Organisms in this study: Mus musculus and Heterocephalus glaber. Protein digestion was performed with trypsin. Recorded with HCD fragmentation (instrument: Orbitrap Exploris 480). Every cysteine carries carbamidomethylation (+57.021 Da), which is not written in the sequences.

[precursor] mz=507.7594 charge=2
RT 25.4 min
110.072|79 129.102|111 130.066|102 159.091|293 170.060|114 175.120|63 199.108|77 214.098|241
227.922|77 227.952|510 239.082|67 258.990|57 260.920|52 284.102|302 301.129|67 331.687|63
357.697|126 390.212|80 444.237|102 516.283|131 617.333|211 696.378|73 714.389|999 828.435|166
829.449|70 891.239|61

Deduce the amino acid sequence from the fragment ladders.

Precursor m/z 507.7594, charge 2+, neutral mass 1013.504 Da.

y series | from C-terminus | start H2O + H+ (19.018):
y1 175.120: +156.102 = R
y ion 516.283: +341.163 = a gap of unknown composition
y ion 617.333: +101.050 = T
y ion 714.389: +97.056 = P
y ion 828.435: +114.046 = N
Whole peptide (MH+) minus the last y ion: 186.08 = W

Partial sequence: WNPT[gap 341.163]R.

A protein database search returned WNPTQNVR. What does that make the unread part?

341.163 = QNV (calculated 341.170)
Whole peptide: calculated 1013.504 Da, measured 1013.504.

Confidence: confident, 99%
Marked peaks:
- imm. W, 159.09
- y1, 175.12
- int PT, 199.11
- b2-17, 284.10
- b2, 301.13
- y6^2+, 357.70
- y4, 516.28
- y5, 617.33
- y6-18, 696.38
- y6, 714.39
- y7, 828.44